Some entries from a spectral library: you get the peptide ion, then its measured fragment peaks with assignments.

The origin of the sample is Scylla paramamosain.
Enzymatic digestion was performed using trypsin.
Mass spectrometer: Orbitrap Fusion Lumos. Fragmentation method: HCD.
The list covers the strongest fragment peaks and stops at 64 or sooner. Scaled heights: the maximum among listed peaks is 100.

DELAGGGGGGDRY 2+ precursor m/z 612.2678
101.071   3 AG-CO internal
102.055   5 imm. E
110.071   18
112.087   3 imm. R-NH3
120.081   3
127.087   8
129.066   3 AG internal
129.102   13
130.086   3
136.043   4
136.076   8 imm. Y
147.113   5
157.133   7 LA-CO internal
158.092   4
169.134   4
175.119   17
178.303   10
181.061   8
185.128   6 LA internal
197.128   4
199.071   8
201.123   3
217.082   55 a2
225.124   4
230.077   5 GGD internal
237.134   3
245.077   100 b2
249.127   5
255.109   4
277.122   6
304.162   21
312.130   4
312.155   4
321.156   5 y2-NH3
330.166   3 a3
338.182   21 y2
340.150   4 b3-H2O
358.161   15 b3
369.152   5
426.174   3
518.232   3
533.230   4
567.251   4 y5
575.253   5
580.300   3
624.273   9 y6
632.274   24
646.315   6
647.318   7
681.294   12 y7
685.299   3
703.311   18
738.316   20 y8
775.357   5
776.360   10
778.310   7 y9-NH3
795.337   83 y9
866.374   63 y10
904.456   6
929.432   3
930.435   8
979.459   10 y11
1067.484   4
1093.465   6
Conf.: almost certain, 99%